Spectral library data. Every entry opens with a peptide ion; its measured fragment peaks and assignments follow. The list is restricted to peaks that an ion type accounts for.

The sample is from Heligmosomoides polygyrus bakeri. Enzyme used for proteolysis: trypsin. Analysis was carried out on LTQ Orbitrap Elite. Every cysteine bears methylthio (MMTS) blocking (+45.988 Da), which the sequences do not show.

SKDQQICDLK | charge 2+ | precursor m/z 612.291
129.101; 100 y1-H2O | 147.112; 33 y1 | 199.106; 6 b2-NH3 | 260.197; 62 y2 | 313.150; 6 b3-H2O | 331.159; 16 b3 |
375.225; 8 y3 | 378.117; 3 internal-ICD | 442.195; 3 b4-NH3 | 459.221; 5 b4 | 485.236; 5 internal-DQQI | 524.222; 19 y4 |
560.261; 4 y9-NH3^2 | 568.776; 17 y9^2 | 570.250; 4 b5-NH3 | 587.280; 7 b5 | 603.780; 13 precursor-NH3^2 | 637.306; 13 y5 |
683.338; 2 b6-NH3 | 700.364; 8 b6 | 765.365; 10 y6 | 876.405; 10 y7-NH3 | 893.424; 13 y7 | 947.364; 3 b8-NH3 |
964.387; 30 b8 | 991.427; 4 y8-NH3 | 1008.451; 59 y8 | 1077.472; 5 b9
P(correct): 99%